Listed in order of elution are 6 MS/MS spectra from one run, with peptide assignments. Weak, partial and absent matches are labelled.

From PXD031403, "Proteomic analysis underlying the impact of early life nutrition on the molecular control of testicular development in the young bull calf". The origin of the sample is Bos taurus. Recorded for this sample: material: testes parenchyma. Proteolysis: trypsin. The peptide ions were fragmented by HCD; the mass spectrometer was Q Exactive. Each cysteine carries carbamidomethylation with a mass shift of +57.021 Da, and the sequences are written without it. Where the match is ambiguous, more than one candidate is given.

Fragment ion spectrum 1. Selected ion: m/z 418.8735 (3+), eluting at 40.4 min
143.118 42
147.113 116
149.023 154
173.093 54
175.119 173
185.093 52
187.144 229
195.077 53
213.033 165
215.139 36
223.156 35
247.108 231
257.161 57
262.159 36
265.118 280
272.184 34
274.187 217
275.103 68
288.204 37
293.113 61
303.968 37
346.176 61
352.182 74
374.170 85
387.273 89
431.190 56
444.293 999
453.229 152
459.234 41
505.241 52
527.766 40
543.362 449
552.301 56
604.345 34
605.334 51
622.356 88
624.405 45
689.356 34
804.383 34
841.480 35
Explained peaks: 175.119 [y1 +R]; 453.229 [y3 +MF]; 552.301 [y4 +V]; 689.356 [y5 +H]; 804.383 [y6 +D]; 459.234 [y7++ +L]; 527.766 [y8++ +H]; 352.182 [y8+++]; 173.093 [a2]
Assignment: AEHLDHVMFR
Probability correct: 90%
Runners-up: n/a

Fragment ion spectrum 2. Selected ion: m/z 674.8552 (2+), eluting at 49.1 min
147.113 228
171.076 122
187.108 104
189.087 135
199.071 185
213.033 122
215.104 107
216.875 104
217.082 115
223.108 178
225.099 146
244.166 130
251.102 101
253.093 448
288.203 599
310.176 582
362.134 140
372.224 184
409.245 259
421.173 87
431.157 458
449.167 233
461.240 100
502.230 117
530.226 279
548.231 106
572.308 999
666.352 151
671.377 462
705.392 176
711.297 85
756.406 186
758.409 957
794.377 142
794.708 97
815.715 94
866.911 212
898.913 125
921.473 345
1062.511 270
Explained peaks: 147.113 [y1 +K]; 372.224 [y3 +PQ]; 756.406 [y6 +PTW]; 215.104 [b2 +DV]; 310.176 [b3-H2O]; 187.108 [a2]; 666.352 [precursor-NH3++]
Assignment: DVLQHPTWPQK
Probability correct: 90%
Runners-up: n/a

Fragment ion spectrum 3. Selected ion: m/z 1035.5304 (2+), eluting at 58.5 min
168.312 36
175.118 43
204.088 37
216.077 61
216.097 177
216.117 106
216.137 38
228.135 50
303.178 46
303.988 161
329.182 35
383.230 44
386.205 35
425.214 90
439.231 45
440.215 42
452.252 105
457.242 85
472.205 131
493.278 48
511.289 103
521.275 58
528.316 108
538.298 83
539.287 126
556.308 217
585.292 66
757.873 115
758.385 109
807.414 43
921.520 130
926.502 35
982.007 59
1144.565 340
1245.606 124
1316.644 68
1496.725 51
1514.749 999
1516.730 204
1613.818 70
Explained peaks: 175.118 [y1 +R]; 303.178 [y3 +GA]; 1144.565 [y11]; 1245.606 [y12 +T]; 1316.644 [y13 +A]; 1514.749 [y15 +PT]; 757.873 [y15++]; 1613.818 [y16 +V]; 807.414 [y16++]; 329.182 [b4]; 457.242 [b5 +Q]; 556.308 [b6 +V]; 926.502 [b10]; 1496.725 [y15-H2O]; 439.231 [b5-H2O]; 440.215 [b5-NH3]; 538.298 [b6-H2O]; 539.287 [b6-NH3]; 528.316 [a6]; 216.097 [internal SQ]; 228.135 [internal QV]; 386.205 [internal GLSQ]
Assignment: AGLSQVPTATPQSLETGEGAR
Probability correct: 90%
Runners-up: n/a

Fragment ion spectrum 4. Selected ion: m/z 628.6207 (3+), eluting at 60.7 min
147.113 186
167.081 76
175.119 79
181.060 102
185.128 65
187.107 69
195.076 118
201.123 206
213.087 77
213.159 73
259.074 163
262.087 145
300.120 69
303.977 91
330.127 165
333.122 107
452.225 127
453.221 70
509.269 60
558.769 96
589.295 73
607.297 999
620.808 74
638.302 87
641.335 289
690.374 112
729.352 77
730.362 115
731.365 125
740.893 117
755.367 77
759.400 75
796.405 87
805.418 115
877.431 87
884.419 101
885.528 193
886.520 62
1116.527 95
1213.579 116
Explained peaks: 147.113 [y1 +K]; 755.367 [y6]; 884.419 [y7 +E]; 201.123 [a2]
Assignment: DLSHM[+15.9949]VTAEESQYVMK
Probability correct: 60%
Runners-up: n/a

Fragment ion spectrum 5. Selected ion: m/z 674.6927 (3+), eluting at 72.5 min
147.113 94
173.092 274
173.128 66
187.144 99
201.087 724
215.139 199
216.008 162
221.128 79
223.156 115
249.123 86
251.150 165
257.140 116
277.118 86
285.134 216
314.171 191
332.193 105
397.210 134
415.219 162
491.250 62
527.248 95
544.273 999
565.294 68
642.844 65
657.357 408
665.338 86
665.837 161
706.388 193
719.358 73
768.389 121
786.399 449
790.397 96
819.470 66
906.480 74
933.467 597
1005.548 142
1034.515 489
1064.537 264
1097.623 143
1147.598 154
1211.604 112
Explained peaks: 147.113 [y1 +K]; 719.358 [y7]; 790.397 [y8 +A]; 906.480 [b11]; 1005.548 [b12 +V]
Assignment: GLAVGHGAVSGVVQAVDAETGK
Probability correct: 60%
Runners-up: n/a

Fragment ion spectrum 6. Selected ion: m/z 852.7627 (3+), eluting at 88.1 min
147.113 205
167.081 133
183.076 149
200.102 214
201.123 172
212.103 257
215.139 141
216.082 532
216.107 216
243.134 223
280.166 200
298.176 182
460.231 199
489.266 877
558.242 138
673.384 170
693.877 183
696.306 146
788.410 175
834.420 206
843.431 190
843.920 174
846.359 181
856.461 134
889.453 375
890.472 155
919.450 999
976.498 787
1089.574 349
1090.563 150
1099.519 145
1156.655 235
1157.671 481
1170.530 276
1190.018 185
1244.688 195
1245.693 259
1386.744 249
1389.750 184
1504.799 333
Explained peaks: 147.113 [y1 +K]; 489.266 [y5]; 673.384 [y7 +AL]; 788.410 [y8 +D]; 889.453 [y9 +T]; 976.498 [y10 +S]; 1089.574 [y11 +L]; 1386.744 [y14 +PSL]; 693.877 [y14++]; 243.134 [b2 +LE]; 558.242 [b5 +DAE]; 846.359 [b8 +SSN]; 1170.530 [b11 +PNL]; 215.139 [a2]; 201.123 [internal SL]; 212.103 [internal NP]; 280.166 [internal LPS-H2O]; 298.176 [internal LPS]
Assignment: LEDAESSNPNLPSLLSTDALPSASK
Probability correct: 90%
Runners-up: n/a